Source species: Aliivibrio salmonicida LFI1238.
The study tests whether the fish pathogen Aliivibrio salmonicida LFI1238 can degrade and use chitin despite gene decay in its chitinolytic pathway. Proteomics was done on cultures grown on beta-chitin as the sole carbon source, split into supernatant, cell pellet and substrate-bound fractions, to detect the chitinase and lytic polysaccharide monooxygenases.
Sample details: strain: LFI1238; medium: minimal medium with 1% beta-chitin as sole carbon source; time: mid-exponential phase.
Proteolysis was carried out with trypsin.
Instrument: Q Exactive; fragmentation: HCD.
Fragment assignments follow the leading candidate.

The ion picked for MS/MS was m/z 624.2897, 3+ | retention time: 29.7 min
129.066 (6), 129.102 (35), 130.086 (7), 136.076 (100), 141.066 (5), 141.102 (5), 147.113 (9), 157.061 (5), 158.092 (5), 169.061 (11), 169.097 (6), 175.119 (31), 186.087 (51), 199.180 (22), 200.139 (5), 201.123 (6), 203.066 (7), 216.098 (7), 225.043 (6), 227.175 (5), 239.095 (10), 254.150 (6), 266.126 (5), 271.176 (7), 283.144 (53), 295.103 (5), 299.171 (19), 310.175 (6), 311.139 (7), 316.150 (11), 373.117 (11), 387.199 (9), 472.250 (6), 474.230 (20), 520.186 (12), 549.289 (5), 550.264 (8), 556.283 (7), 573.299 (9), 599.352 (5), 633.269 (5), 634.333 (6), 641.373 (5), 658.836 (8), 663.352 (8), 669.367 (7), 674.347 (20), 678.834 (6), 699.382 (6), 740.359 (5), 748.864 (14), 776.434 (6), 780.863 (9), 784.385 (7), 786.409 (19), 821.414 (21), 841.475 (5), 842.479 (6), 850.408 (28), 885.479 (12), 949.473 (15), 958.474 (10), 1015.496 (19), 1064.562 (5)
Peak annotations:
175.119: y1
387.199: y3
474.230: y4
573.299: y5
674.347: y6
821.414: y7
958.474: y8
1015.496: y9
678.834: y12++
780.863: y14++
311.139: b2
158.092: y1-NH3
748.864: y14-CH4SO++
283.144: a2
201.123: internal TV
136.076: imm Y
Putative peptide: YFGM[Oxidation]NNLGHFTVSPDR (confidence 0.99)
PTMs: oxidation on M4
Error: +0.2 ppm
Intensity explained: 42%
Protein: High-affinity zinc uptake system protein ZnuA (znuA, B6EHW0)
Stretches of unproven order: Y1-F2, G3-M4, N5-L7, P14-D15